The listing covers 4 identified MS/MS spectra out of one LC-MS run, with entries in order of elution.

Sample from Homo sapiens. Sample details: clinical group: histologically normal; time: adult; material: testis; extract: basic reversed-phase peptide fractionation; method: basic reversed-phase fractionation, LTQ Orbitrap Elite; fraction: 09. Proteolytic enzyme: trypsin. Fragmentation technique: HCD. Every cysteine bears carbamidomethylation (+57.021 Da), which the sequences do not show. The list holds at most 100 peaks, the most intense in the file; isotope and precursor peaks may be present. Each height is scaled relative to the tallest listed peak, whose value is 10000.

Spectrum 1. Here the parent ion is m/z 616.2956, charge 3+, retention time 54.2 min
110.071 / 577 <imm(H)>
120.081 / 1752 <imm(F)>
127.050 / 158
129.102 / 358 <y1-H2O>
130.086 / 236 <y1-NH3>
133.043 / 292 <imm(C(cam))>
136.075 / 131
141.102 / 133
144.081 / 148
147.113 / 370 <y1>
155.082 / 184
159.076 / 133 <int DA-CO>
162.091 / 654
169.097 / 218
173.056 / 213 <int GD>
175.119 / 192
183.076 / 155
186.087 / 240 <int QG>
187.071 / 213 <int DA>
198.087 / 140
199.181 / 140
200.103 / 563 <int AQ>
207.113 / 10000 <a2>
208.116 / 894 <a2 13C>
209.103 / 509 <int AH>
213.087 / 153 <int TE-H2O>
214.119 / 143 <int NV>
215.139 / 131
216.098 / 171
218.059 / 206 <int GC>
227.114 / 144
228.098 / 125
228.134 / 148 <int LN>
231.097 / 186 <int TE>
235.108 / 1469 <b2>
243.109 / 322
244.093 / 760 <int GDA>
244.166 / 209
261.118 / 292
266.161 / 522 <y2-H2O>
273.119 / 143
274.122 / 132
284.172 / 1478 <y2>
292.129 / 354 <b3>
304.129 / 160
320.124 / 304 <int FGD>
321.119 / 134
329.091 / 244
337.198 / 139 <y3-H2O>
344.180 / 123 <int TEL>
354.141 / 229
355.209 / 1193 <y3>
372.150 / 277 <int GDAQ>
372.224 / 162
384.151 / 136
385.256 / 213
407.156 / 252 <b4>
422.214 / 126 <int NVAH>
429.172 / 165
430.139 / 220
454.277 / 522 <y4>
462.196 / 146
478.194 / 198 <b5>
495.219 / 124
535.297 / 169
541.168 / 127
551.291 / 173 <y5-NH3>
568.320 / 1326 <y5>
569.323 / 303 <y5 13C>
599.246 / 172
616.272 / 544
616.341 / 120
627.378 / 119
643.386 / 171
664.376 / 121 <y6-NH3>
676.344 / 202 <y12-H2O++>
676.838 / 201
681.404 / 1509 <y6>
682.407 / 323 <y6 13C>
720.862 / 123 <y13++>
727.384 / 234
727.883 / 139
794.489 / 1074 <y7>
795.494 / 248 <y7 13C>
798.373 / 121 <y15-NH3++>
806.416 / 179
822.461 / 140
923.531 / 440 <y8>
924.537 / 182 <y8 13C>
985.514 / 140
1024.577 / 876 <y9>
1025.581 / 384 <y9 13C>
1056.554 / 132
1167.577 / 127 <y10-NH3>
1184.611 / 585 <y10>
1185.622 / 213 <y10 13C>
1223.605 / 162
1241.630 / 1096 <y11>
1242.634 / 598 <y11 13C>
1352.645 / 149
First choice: SFGDAQGCTELLNVAHK
How sure: near certain

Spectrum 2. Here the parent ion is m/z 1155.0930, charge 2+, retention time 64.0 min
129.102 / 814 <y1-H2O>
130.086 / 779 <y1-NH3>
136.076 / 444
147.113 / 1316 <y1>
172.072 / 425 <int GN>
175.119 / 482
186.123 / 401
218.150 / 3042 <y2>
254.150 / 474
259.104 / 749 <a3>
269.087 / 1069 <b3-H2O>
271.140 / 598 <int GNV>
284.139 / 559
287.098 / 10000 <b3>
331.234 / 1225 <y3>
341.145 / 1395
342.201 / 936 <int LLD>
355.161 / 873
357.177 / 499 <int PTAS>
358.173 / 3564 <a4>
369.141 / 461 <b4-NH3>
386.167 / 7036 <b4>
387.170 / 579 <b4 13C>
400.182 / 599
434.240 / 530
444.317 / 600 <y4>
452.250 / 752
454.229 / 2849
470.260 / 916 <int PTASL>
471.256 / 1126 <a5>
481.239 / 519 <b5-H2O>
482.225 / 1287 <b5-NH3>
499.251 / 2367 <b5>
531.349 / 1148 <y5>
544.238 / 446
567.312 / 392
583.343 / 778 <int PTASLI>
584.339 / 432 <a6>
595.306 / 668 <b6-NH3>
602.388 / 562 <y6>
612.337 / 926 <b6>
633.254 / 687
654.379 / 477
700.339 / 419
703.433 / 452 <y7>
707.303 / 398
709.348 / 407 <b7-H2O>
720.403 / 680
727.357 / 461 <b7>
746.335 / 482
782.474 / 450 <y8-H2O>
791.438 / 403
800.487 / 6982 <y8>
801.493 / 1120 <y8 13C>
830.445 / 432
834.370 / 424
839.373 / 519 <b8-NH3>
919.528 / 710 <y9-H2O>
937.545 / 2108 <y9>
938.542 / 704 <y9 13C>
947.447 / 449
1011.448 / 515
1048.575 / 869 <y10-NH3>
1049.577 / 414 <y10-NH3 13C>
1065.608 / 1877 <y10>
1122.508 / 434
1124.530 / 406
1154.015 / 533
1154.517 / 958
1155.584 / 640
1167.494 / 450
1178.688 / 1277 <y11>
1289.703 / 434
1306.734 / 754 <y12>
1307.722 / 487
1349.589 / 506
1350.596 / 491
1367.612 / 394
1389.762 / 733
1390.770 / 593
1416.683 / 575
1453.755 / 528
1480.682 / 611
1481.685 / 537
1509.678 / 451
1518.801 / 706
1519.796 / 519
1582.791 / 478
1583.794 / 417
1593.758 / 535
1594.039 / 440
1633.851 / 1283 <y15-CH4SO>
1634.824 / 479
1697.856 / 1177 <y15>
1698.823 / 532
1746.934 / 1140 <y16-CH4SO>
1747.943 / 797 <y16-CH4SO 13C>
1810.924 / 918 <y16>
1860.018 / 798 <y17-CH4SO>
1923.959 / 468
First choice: DGNVLLDEM[Oxidation]QIQHPTASLIAK
How sure: near certain

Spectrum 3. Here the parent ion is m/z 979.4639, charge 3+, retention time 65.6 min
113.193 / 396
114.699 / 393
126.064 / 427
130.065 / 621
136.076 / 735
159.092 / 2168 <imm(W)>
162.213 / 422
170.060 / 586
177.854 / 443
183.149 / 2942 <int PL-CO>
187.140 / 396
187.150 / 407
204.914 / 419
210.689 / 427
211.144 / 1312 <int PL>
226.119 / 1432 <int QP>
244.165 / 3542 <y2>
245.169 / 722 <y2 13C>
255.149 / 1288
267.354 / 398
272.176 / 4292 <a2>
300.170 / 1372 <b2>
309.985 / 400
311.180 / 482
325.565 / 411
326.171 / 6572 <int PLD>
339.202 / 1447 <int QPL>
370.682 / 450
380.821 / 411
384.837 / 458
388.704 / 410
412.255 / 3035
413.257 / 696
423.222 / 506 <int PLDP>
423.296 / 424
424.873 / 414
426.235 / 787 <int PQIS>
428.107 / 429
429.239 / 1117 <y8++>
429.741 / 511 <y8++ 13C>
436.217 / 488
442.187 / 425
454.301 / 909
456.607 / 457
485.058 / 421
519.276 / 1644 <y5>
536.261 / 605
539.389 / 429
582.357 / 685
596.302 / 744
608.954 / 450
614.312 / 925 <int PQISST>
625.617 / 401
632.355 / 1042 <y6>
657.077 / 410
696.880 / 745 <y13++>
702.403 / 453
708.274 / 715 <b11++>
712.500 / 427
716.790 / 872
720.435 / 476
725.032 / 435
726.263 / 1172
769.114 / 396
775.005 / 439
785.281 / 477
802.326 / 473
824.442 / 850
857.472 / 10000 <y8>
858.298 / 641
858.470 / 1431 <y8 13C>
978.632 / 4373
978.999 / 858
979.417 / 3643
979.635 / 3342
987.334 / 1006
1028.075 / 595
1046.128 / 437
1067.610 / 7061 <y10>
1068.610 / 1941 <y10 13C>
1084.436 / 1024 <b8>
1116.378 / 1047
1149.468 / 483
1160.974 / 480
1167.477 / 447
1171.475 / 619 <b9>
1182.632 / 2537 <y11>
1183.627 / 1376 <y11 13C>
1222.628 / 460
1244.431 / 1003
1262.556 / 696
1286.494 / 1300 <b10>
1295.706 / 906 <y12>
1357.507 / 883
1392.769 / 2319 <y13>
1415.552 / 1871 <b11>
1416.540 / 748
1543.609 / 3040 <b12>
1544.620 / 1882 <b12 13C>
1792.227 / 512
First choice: WLETCQHESDEQPLDPIPQISSTPK picked at isotope +1
How sure: very likely

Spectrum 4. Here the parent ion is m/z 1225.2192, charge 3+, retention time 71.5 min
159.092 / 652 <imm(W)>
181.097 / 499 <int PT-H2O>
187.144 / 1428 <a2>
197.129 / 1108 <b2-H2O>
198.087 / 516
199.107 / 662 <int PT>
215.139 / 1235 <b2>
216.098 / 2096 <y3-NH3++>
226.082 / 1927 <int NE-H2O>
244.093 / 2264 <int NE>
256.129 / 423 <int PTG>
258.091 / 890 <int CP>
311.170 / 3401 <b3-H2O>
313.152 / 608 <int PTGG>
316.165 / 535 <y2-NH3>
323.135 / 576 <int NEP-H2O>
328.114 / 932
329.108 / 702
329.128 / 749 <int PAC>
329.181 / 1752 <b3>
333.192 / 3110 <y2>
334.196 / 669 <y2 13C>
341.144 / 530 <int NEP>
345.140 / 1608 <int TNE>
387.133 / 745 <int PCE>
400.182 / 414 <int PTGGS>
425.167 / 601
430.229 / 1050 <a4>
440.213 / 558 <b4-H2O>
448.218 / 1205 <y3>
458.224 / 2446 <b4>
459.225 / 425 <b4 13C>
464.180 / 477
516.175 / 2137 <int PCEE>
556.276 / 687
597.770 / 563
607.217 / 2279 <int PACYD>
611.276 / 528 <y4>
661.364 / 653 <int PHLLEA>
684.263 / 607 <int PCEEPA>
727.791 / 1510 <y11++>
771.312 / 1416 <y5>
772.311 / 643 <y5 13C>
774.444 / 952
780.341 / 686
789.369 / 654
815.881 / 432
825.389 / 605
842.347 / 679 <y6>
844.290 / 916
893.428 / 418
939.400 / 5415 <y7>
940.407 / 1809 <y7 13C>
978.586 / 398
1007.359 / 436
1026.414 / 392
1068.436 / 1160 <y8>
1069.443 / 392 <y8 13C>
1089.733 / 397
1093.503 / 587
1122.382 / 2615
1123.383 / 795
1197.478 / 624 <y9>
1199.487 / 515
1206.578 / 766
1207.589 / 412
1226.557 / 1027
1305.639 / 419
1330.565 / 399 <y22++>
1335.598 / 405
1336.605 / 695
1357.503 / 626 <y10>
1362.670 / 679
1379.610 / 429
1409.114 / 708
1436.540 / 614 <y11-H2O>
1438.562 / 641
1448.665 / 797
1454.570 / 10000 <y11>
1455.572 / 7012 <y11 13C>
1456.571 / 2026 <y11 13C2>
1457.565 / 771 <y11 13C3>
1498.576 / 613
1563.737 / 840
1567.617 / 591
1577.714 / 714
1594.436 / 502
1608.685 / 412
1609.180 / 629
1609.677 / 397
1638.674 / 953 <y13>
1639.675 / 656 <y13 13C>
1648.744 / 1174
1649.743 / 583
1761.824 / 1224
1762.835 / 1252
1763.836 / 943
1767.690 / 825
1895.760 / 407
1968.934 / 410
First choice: ITNEPTGGSGVTGNCPHLLEAIPCEEPACYDWK picked at isotope +1
How sure: very likely
Next best: ITNEPTGGSGVTGN[Deamidated]CPHLLEAIPCEEPACYDWK - long shot